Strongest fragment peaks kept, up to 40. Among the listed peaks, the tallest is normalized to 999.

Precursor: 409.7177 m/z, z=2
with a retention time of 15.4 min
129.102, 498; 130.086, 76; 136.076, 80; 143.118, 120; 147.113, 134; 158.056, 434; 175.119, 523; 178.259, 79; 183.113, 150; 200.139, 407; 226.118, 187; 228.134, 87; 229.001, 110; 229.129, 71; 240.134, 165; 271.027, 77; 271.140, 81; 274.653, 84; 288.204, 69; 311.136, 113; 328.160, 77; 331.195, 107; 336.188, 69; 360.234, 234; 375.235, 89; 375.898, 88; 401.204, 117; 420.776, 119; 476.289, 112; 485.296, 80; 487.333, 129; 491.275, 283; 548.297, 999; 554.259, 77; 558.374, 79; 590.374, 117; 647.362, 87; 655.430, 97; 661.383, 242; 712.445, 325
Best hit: [Carbamyl]-NLGMGKR (0.85)
Formula: C32H59N13O10S | Precursor error: -2.5 ppm | Residues whose order the peaks leave open: G5-K6
Assigned peaks:
129.102, 498 [?]; 130.086, 76 [?]; 136.076, 80 [?]; 143.118, 120 [?]; 147.113, 134 [?]; 158.056, 434 [b1+]; 175.119, 523 [y1+]; 178.259, 79 [?]; 183.113, 150 [?]; 200.139, 407 [?]; 226.118, 187 [?]; 228.134, 87 [?]; 229.001, 110 [?]; 229.129, 71 [?]; 240.134, 165 [?]; 271.027, 77 [?]; 271.140, 81 [b2+]; 274.653, 84 [y5++]; 288.204, 69 [?]; 311.136, 113 [b3-NH3+]; 328.160, 77 [b3+]; 331.195, 107 [y6++]; 336.188, 69 [?]; 360.234, 234 [y3+]; 375.235, 89 [?]; 375.898, 88 [?]; 401.204, 117 [parent-NH3++]; 420.776, 119 [?]; 476.289, 112 [?]; 485.296, 80 [?]; 487.333, 129 [?]; 491.275, 283 [y4+]; 548.297, 999 [y5+]; 554.259, 77 [?]; 558.374, 79 [?]; 590.374, 117 [?]; 647.362, 87 [?]; 655.430, 97 [?]; 661.383, 242 [y6+]; 712.445, 325 [?]

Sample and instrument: The sample was taken from Mus musculus. Experimental condition: material: liver; time: adult; extract: 80S ribosome (monosome) proteins. The digest was prepared with trypsin. MS/MS on Orbitrap Fusion Lumos, fragmentation by HCD.